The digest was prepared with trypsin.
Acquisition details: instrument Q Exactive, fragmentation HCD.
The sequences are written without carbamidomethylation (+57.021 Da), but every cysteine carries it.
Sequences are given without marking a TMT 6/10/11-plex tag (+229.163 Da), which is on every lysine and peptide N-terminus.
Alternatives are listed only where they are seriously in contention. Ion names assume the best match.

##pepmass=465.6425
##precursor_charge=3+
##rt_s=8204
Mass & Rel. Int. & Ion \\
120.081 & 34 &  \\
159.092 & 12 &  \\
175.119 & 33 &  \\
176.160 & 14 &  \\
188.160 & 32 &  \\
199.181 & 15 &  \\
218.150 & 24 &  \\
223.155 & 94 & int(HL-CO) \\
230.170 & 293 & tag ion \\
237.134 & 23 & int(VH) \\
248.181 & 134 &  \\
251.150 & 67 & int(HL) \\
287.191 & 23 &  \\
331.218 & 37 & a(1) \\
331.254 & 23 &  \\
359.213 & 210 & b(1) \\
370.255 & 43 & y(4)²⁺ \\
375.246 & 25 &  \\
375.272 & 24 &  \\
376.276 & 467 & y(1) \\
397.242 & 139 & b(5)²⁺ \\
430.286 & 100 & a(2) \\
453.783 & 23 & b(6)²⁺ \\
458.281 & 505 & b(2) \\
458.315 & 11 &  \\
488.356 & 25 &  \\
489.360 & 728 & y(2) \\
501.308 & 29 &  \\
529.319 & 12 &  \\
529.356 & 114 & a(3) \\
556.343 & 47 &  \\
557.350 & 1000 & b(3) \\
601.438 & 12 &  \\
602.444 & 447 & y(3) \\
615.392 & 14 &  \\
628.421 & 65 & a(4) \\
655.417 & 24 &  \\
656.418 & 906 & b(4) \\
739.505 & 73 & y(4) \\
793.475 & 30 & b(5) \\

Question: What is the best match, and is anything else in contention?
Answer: EVVVHLLK
Confidence: 99%